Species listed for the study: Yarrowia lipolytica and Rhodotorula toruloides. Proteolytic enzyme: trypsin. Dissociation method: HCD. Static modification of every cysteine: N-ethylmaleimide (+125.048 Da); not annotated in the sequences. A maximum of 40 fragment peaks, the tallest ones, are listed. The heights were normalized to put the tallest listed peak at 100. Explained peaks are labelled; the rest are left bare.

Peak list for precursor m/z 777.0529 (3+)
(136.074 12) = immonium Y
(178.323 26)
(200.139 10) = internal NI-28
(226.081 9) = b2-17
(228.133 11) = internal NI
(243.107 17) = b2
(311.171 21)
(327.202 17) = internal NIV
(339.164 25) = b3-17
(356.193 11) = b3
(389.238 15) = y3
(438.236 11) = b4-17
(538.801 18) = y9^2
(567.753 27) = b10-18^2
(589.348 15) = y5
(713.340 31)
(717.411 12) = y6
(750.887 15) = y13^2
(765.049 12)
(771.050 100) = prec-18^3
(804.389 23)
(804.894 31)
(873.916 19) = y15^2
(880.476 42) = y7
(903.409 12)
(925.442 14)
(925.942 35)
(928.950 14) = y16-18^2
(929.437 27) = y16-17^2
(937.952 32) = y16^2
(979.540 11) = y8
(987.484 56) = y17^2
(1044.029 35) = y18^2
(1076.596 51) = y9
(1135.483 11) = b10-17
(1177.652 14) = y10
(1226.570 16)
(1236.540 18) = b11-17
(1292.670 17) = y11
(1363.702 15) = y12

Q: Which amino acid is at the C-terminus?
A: Lysine, symbol K.

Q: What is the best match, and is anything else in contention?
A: QNIVQMN(+0.98)HADTPVYQTVIEK
Reliability: strong

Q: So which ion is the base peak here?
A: m/z 771.050 is assigned as prec-18^3, that is, the whole peptide after loss of water.

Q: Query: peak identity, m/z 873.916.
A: m/z: 873.916 | Ion: y15^2 | Description: the last 15 residues (MNHADTPVYQTVIEK), charge 2+

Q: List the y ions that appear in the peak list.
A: y3, y5, y6, y7, y8, y9, y10, y11, y12, y13, y15, y16, y17 and y18.